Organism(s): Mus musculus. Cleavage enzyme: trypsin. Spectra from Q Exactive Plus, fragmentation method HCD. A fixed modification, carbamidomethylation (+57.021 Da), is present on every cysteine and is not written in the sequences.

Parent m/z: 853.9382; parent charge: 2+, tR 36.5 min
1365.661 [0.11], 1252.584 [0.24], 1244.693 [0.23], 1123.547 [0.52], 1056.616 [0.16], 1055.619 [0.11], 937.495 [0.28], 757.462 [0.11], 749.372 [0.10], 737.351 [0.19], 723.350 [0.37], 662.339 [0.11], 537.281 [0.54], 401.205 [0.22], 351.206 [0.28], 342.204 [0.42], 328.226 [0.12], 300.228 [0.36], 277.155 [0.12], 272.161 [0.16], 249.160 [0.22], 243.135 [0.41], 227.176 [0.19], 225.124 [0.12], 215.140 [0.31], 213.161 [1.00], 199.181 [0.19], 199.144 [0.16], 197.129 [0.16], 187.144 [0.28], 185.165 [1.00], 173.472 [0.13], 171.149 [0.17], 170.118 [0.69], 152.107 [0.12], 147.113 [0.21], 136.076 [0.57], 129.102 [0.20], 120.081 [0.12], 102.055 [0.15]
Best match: VLELEGEK(hib)GEWGFK
Estimated probability: 90%
Share of listed intensity explained: 61%; Bond coverage: 9 of 13; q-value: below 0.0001; Protein match: COP9 signalosome complex subunit 2 (Cops2, P61202); Position in protein: 57-70; Species: Mus musculus; Residues the ladder does not order: V1-L2, G6-E7, G9-E10, G12-F13
Annotation:
- 185.17: a2
- 213.16: b2
- 537.28: y4
- 1123.55: y9
- 342.20: b3
- 243.14: internal LE
- 723.35: y6
- 215.14: internal LE-28
- 937.50: y7
- 351.21: y3
- 1252.58: y10
- 401.21: internal GEK(hib)
- 147.11: y1
- 129.10: y1-18
- 272.16: internal K(hib)G
- 102.06: imm. E
- 277.16: y2-17
- 225.12: internal LE-18
- 120.08: imm. F
- 1365.66: y11